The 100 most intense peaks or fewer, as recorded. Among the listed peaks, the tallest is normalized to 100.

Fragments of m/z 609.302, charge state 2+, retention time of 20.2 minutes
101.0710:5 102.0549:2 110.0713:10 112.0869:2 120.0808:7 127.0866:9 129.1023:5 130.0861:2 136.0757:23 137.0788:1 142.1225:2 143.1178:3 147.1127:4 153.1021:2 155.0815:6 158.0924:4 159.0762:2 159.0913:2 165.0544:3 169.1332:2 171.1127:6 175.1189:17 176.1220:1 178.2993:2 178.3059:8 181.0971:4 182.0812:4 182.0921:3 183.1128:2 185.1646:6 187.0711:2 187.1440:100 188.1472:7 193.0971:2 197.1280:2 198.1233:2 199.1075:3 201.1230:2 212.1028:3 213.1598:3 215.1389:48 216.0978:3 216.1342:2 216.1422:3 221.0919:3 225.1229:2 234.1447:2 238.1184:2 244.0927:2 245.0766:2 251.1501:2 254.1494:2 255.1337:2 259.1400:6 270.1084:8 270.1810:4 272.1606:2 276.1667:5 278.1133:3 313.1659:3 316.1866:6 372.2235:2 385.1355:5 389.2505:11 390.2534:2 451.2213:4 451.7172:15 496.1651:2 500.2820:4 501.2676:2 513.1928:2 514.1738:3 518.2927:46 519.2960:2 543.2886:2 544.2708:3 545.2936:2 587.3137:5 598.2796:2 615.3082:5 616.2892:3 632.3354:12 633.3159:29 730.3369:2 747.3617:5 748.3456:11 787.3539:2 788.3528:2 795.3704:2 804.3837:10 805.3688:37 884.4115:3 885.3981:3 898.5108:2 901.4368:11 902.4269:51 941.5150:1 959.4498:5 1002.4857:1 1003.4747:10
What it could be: {"TLTPGDN(deam)EITR": 0.98}
Mods: deamidation on N7; Monoisotopic mass: 1216.5935 Da; Explained intensity: 69%; Bonds covered: 9 of 10; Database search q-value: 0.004; Order not fixed by the main ion series: T1-L2
Assigned peaks: 102.0549 immonium E, 112.0869 immonium R-NH3, 127.0866 internal PG-CO, 155.0815 internal PG, 158.0924 y1-NH3, 171.1127 internal TP-CO, 175.1189 y1, 176.1220 y1 13C, 181.0971 internal TP-H2O, 187.1440 a2, 188.1472 a2 13C, 197.1280 b2-H2O, 199.1075 internal TP, 215.1389 b2, 216.1422 b2 13C, 245.0766 internal N(deam)E, 259.1400 y2-NH3, 270.1084 internal PGD, 276.1667 y2, 316.1866 b3, 372.2235 y3-NH3, 385.1355 internal PGDN(deam), 389.2505 y3, 390.2534 y3 13C, 451.7172 y8++, 500.2820 y4-H2O, 501.2676 y4-NH3, 514.1738 internal PGDN(deam)E, 518.2927 y4, 519.2960 y4 13C, 615.3082 y5-H2O, 616.2892 y5-NH3, 633.3159 y5, 730.3369 y6-H2O, 748.3456 y6, 787.3539 y7-H2O, 788.3528 y7-H2O 13C, 805.3688 y7, 884.4115 y8-H2O, 885.3981 y8-NH3, 902.4269 y8, 1003.4747 y9

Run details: Organism(s): Scylla paramamosain. The proteins underwent trypsin digestion. Precursors were fragmented using HCD; instrument: Orbitrap Fusion Lumos.